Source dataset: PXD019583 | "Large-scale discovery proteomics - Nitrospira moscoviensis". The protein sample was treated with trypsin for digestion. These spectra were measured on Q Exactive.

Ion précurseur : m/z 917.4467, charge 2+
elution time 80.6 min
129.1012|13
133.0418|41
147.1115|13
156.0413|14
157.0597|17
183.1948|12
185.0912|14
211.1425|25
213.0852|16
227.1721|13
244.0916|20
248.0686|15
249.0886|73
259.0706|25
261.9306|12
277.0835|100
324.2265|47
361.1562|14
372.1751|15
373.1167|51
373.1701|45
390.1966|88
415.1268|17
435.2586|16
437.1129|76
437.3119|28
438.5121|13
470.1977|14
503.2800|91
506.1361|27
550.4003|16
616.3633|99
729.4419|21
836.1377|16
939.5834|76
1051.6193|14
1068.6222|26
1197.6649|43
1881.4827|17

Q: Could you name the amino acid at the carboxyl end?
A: Residue: lysine (K).

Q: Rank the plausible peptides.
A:
#1 M[+15.9949]EC[+57.0215]SLEEPLILINEK | confident, 99%

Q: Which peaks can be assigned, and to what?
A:
y1-H2O 129.1012
imm C(cam) 133.0418
y1 147.1115
internal-PL 211.1425
b2-CH4SO 213.0852
internal-LI 227.1721
internal-NE 244.0916
internal-C[+57.0215]S 248.0686
a2 249.0886
b2-H2O 259.0706
b2 277.0835
internal-PLI 324.2265
internal-LEE 372.1751
b3-CH4SO 373.1167
y3-NH3 373.1701
y3 390.1966
b3 437.1129
internal-PLIL 437.3119
y4 503.2800
b4-H2O 506.1361
y5 616.3633
y6 729.4419
y8 939.5834
y9 1068.6222
y10 1197.6649

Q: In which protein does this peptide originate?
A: Chaperonin GroEL (groEL, A0A0K2G9S5), residues 210 to 224.

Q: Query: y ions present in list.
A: y1, y3, y4, y5, y6, y8, y9 and y10.

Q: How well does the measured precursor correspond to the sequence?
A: theoretical_mz=917.4523; error=-6.1 ppm.